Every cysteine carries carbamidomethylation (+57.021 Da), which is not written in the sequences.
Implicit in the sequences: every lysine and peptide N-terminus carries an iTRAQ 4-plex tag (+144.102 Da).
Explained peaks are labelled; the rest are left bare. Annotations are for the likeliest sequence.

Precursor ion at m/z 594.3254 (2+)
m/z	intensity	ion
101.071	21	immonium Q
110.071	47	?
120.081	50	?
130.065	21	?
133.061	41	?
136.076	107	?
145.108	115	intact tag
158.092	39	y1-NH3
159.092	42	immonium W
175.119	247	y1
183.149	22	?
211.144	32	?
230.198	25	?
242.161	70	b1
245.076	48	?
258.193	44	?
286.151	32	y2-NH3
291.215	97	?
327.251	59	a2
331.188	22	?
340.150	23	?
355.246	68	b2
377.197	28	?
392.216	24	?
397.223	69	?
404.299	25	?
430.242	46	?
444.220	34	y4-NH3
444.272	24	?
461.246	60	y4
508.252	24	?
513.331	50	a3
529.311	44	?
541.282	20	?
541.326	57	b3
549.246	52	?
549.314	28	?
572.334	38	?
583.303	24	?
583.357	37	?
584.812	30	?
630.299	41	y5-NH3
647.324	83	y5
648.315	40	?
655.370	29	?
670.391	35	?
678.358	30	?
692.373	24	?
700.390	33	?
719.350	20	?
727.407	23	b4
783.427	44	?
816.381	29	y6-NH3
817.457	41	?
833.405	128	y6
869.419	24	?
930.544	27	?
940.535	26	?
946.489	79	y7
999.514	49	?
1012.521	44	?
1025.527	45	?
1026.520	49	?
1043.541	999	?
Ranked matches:
  PIWWGTQR: very high
Theoretical neutral mass: 1186.6369 Da; Mass error: -0.6 ppm; Share of listed intensity explained: 33%; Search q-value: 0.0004; Protein match: NAD(P)H-hydrate epimerase (Naxe, Q8K4Z3); Protein positions: 33-40; Observed mass: 1186.636 Da; Residues the ladder does not order: G5-Q7

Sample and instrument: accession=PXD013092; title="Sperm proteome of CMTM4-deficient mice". The specimen is from Mus musculus. The sample: material: sperm; itraq mix: Cmtm4 knockout and wild type. Digestion: trypsin. The instrument used was Q Exactive.